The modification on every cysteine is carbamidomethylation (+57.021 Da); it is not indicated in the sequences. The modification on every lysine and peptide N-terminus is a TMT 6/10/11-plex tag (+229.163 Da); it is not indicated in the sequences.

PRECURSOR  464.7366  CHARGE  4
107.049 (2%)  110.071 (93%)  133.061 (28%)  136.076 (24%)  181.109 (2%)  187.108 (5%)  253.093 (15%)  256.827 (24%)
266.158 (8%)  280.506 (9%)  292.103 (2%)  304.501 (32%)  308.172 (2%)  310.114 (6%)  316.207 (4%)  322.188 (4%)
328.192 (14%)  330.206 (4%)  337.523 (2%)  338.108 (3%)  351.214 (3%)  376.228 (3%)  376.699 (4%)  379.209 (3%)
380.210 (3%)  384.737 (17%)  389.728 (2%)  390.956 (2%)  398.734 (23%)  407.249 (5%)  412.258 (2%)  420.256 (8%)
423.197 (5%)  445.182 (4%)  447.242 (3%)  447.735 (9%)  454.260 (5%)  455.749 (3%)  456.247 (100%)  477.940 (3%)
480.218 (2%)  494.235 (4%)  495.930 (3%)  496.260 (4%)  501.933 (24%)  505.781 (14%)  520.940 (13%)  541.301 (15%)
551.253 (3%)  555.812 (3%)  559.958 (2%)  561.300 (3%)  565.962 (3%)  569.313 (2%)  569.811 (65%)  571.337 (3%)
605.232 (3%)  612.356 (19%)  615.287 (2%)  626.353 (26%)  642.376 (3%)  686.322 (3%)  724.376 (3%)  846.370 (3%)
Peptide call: RVSSHDVAGLHDGYGG, very high, 99%
PTMs: only the fixed ones | Precursor mass error: -0.1 ppm | Intensity explained: 75% | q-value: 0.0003 | Order taken from the database: R1-S4, H11-D12
Assigned peaks:
133.061  y_2
605.232  y_6
846.370  y_9
330.206  b_4++
398.734  b_5++
266.158  b_5+++
456.247  b_6++
304.501  b_6+++
505.781  b_7++
337.523  b_7+++
541.301  b_8++
569.811  b_9++
380.210  b_9+++
626.353  b_10++
501.933  b_12+++
520.940  b_13+++
642.376  b_4-NH3
389.728  b_5-H2O++
447.242  b_6-H2O++
447.735  b_6-NH3++
561.300  b_9-NH3++
187.108  internal-VS
253.093  internal-HD
308.172  internal-GLH
310.114  internal-HDG
379.209  internal-AGLH
423.197  internal-HDVA
110.071  imm(H)
136.076  imm(Y)

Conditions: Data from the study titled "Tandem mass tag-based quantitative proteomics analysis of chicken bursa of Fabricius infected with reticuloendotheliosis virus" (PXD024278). Source organism: Gallus gallus. Recorded for this sample: strain: specific-pathogen-free chicken; material: bursa of Fabricius; fraction: 8. Proteolysis was carried out with trypsin. Fragmentation: HCD; instrument: Q Exactive Plus.